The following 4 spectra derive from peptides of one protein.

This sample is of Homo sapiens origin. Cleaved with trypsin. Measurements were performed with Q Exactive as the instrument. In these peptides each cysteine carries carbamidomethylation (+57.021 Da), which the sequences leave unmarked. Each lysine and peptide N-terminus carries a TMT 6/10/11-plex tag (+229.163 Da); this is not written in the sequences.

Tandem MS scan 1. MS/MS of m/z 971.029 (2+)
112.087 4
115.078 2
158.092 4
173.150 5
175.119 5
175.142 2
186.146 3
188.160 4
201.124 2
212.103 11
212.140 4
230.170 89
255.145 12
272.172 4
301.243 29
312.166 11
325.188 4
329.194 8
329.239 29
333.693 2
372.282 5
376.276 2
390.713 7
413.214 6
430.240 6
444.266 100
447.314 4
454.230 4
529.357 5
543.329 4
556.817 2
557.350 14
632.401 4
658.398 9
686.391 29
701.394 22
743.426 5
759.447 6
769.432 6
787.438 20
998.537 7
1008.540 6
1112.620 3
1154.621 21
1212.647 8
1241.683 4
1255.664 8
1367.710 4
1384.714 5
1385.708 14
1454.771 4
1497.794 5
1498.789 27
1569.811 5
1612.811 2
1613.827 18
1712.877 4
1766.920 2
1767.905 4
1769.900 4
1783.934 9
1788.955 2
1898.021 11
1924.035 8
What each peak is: 175.119 y1 +R | 272.172 y2 +P | 329.194 y3 +G | 430.240 y4 +T | 543.329 y5 +L | 701.394 y7 +GT | 1154.621 y11 | 1255.664 y12 +T | 1384.714 y13 +E | 1497.794 y14 +I | 1612.811 y15 +D | 329.239 b1 +V | 444.266 b2 +D | 557.350 b3 +I | 686.391 b4 +E | 787.438 b5 +T | 998.537 b7 +PN | 1766.920 b15 | 158.092 y1-NH3 | 255.145 y2-NH3 | 312.166 y3-NH3 | 413.214 y4-NH3 | 769.432 b5-H2O | 301.243 a1 | 529.357 a3 | 658.398 a4 | 759.447 a5 | 212.103 internal PN | 325.188 internal PNL | 454.230 internal PNLE | 112.087 R-NH3 immonium | 230.170 tag ion
What it could be:
#1 VDIETPNLEGTLTGPR: 99%

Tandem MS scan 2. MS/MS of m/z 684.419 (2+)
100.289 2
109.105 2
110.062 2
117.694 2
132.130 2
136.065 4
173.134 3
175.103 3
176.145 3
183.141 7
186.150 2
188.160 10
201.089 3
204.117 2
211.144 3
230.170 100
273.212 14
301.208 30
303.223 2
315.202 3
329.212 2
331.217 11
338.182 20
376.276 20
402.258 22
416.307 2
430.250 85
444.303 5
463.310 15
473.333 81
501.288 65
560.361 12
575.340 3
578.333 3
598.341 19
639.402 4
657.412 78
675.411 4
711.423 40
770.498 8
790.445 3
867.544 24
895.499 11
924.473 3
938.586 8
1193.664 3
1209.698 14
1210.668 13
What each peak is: 376.276 y1 +K | 473.333 y2 +P | 560.361 y3 +S | 657.412 y4 +P | 329.212 y4^2+ | 770.498 y5 +L | 867.544 y6 +P | 938.586 y7 +A | 301.208 b1 +A | 430.250 b2 +E | 501.288 b3 +A | 598.341 b4 +P | 711.423 b5 +L | 639.402 y4-H2O | 273.212 a1 | 402.258 a2 | 675.411 parent-H2O^2+ | 201.089 internal EA | 211.144 internal PL | 230.170 tag ion
What it could be:
#1 AEAPLPSPK: 99%

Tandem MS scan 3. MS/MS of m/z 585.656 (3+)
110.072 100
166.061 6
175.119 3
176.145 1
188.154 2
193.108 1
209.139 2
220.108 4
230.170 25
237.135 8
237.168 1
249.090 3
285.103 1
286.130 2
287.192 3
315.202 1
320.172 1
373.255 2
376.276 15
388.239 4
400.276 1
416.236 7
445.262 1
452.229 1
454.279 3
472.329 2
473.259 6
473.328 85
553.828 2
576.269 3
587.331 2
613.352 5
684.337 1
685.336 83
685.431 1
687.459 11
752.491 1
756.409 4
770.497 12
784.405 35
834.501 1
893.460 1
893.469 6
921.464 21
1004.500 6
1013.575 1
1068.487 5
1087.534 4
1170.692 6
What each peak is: 376.276 y1 +K | 473.328 y2 +P | 237.168 y2^2+ | 687.459 y4 +TL | 834.501 y5 +M[Oxidation] | 287.192 b1 +G | 416.236 b2 +E | 473.259 b3 +G | 685.336 b5 +PD | 784.405 b6 +V | 921.464 b7 +H | 1068.487 b8 +M[Oxidation] | 770.497 y5-CH4SO | 452.229 b7-H2O^2+ | 1004.500 b8-CH4SO | 576.269 b9-H2O^2+ | 388.239 a2 | 445.262 a3 | 756.409 a6 | 893.469 a7 | 209.139 internal VH-CO | 237.135 internal VH | 249.090 internal M[Oxidation]T | 285.103 internal HM[Oxidation] | 110.072 H immonium | 230.170 tag ion
What it could be:
#1 GEGPDVHM[Oxidation]TLPK: 99%

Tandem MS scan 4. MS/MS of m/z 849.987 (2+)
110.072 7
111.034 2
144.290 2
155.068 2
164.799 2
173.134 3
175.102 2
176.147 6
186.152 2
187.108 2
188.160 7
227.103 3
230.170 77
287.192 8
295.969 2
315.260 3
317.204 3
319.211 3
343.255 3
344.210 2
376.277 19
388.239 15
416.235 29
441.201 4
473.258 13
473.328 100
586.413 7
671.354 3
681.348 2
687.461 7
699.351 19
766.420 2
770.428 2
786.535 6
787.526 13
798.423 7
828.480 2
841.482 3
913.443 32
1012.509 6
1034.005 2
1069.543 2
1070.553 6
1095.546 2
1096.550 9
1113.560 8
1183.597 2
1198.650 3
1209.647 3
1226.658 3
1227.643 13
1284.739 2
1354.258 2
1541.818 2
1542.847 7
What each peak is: 376.277 y1 +K | 473.328 y2 +P | 586.413 y3 +L | 687.461 y4 +T | 786.535 y5 +V | 287.192 b1 +G | 416.235 b2 +E | 473.258 b3 +G | 699.351 b5 +PE | 798.423 b6 +V | 913.443 b7 +D | 1012.509 b8 +V | 1113.560 b9 +T | 1226.658 b10 +L | 681.348 b5-H2O | 1095.546 b9-H2O | 388.239 a2 | 671.354 a5 | 770.428 a6 | 1198.650 a10 | 841.482 parent-NH3^2+ | 227.103 internal PE | 441.201 internal PEVD | 230.170 tag ion
What it could be:
#1 GEGPEVDVTLPK: 99%

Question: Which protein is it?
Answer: Neuroblast differentiation-associated protein AHNAK (AHNAK, Q09666).